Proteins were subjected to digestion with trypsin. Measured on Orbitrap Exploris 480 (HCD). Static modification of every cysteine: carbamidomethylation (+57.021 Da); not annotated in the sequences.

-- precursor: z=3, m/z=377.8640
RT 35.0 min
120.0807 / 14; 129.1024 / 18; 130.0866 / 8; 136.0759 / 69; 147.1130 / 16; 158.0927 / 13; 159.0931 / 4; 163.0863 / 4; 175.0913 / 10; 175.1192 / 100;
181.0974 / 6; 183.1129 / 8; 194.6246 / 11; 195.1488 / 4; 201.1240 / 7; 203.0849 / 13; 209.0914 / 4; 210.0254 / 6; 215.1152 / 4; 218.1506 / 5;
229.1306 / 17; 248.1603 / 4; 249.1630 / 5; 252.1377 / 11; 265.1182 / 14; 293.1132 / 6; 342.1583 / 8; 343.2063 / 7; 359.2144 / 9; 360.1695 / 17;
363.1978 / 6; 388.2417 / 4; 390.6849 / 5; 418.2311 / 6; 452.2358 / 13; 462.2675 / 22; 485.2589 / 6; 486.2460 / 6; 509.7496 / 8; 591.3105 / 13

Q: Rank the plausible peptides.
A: LDGTELN[+0.9840]GRR (98%)

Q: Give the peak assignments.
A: 175.1192 y1 | 388.2417 y3 | 194.6246 y3²⁺ | 252.1377 y4²⁺ | 452.2358 y8²⁺ | 509.7496 y9²⁺ | 158.0927 y1-NH3 | 485.2589 y4-H2O | 486.2460 y4-NH3 | 201.1240 a2

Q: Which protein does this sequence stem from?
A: RRM domain-containing protein (733142, A0A8R2C8W0), residues 171 to 180 (other genes whose proteins hold it: 1).